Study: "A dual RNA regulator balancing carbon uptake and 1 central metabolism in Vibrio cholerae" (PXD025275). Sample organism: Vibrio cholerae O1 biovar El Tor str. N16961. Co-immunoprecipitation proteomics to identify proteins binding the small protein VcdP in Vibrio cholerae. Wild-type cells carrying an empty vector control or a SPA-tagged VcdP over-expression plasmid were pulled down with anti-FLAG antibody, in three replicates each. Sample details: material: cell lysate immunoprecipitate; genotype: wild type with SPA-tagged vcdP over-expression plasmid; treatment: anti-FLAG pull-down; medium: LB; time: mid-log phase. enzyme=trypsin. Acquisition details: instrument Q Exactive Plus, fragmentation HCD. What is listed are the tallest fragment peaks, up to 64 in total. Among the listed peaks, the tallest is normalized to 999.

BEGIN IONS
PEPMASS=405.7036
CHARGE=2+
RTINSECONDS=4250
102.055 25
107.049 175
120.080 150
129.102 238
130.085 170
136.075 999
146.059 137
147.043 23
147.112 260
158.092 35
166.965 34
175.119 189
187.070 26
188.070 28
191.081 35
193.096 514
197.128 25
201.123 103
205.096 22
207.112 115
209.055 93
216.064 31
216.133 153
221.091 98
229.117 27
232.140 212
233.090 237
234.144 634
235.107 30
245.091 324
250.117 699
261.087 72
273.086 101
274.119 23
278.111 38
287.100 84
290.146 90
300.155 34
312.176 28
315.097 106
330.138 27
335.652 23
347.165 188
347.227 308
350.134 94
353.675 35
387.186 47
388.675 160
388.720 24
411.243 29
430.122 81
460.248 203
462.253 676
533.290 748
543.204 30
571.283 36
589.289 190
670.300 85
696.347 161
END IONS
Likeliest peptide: NYADISK
Probability correct: 99%
Chemical formula: C35H55N9O13 | Theoretical neutral mass: 809.3919 Da | Cleavages seen: 6 of 6 | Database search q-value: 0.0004 | Protein: SH3b domain-containing protein (VC_2443, Q9KPC9) | Organism: Vibrio cholerae | Observed mass: 809.393 Da | Order not fixed by the main ion series: none
Ions assigned:
mz,ion
136.075,imm. Y
533.290,y5+
250.117,a2+
462.253,y4+
234.144,y2+
347.227,y3+
147.112,y1+
129.102,y1-H2O+
130.085,y1-NH3+
696.347,y6+
216.133,y2-H2O+
207.112,int(YA-CO)
201.123,int(IS)
350.134,int(YAD)
261.087,b2-NH3+
387.186,int(ADIS)
278.111,b2+
300.155,int(ADI)
235.107,int(YA)
229.117,int(DI)
187.070,int(AD)